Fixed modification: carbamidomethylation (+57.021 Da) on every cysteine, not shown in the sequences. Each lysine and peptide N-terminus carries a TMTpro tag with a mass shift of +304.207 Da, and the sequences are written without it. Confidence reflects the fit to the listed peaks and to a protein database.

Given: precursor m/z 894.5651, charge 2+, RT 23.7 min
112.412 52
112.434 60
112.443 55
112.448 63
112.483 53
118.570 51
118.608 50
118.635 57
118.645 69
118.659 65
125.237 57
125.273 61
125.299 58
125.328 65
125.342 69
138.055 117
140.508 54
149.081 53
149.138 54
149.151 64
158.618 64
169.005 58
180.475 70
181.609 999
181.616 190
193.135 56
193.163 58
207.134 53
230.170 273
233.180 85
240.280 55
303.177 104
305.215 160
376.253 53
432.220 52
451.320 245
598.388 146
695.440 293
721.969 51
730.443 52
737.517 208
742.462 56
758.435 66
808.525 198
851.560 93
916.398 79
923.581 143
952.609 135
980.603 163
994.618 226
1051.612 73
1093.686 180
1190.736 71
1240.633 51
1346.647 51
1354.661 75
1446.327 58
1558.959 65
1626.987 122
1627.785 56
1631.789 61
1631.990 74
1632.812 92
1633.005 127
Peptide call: KGEAVPFK
Confidence in the match: 0.75
Close rivals: KNEPIFK (0.20)
Another sequence also explains some of the peaks.
Ion assignments under the best match: 695.440 (y3+), 451.320 (y1+), 994.618 (b4+), 737.517 (b1+), 1093.686 (b5+), 305.215 (tag ion), 598.388 (y2+), 923.581 (b3+), 1051.612 (y7+), 1190.736 (b6+)

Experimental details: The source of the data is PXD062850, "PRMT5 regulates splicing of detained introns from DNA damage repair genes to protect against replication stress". Taxonomy: Homo sapiens. enzyme=trypsin. Setup: Orbitrap Eclipse, HCD.